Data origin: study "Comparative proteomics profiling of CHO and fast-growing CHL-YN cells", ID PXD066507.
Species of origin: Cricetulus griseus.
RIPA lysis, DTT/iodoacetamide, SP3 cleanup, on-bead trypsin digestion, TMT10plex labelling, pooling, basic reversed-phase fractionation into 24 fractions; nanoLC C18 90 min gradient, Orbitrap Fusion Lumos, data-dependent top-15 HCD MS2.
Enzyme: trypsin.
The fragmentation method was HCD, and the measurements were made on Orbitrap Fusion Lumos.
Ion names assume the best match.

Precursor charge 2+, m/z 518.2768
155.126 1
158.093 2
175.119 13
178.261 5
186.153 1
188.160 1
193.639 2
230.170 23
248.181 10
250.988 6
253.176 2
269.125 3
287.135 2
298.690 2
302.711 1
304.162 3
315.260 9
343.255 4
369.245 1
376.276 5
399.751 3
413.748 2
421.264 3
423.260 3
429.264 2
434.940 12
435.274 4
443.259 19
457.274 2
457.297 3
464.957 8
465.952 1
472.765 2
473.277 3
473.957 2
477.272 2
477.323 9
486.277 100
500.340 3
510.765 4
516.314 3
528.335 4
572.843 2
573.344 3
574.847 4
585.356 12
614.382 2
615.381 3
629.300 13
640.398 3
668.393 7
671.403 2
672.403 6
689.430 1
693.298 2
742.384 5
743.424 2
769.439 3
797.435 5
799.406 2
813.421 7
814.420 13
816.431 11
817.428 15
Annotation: 158.093 [y1-NH3] | 175.119 [y1] | 230.170 [cleaved tag] | 287.135 [y2-NH3] | 304.162 [y2] | 315.260 [a1] | 343.255 [b1] | 457.297 [b3] | 486.277 [parent-CH4SO^2] | 500.340 [a4] | 528.335 [b4] | 585.356 [b5] | 629.300 [y7-CH4SO] | 668.393 [b6-CH4SO] | 693.298 [y7] | 797.435 [b7-CH4SO]
Peptide: [TMT6plex]-IGGAGM[Oxidation]ER - strong, 90%
Modified residues: a TMT 6/10/11-plex tag on the N-terminus and oxidation on M6
Elemental formula: C39[13C]4H75N12[15N]O14S
Mass error: +0.8 ppm
Intensity explained: 50%
Stretches of unproven order: none